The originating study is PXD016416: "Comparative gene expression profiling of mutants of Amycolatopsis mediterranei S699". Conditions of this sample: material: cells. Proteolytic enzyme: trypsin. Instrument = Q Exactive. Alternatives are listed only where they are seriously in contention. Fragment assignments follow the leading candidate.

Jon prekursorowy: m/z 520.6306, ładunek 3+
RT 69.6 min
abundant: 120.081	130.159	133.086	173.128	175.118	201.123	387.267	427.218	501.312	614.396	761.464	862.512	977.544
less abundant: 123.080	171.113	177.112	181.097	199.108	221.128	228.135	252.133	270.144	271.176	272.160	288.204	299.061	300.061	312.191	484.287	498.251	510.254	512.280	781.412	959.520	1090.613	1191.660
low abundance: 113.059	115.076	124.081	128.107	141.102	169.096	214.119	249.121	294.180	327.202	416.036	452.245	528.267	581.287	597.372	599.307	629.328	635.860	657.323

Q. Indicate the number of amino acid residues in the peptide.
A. Residue count: 14.

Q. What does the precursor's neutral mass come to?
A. In daltons, 1558.870, from (m/z − 1.00728) × 3.

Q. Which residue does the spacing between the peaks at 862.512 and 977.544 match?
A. They sit 115.032 apart, and that matches aspartate (D) (residue mass 115.027).

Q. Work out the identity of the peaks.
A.
175.118  y1
288.204  y2
387.267  y3
501.312  y4
614.396  y5
761.464  y6
862.512  y7
977.544  y8
1090.613  y9
1191.660  y10
201.123  b2
272.160  b3
271.176  y2-NH3
484.287  y4-NH3
597.372  y5-NH3
959.520  y8-H2O
635.860  y11-H2O 2+
452.245  b5-H2O
781.412  b8-H2O
173.128  a2
141.102  int AP-CO
169.096  int AP
171.113  int VA
181.097  int PT-H2O
199.108  int PT
214.119  int NV
221.128  int TF-CO
228.135  int LN
249.121  int TF
252.133  int APT-H2O
270.144  int APT
294.180  int PTL-H2O
312.191  int PTL
327.202  int LNV
427.218  int PTLD
528.267  int PTLDT
120.081  immonium F

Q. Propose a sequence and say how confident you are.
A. TVAPTLDTFLNVIR
Assignment confidence: 99%
Alternative assignments: none

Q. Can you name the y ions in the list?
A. y1, y2, y3, y4, y5, y6, y7, y8, y9 and y10.

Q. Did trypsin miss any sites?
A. The peptide contains none.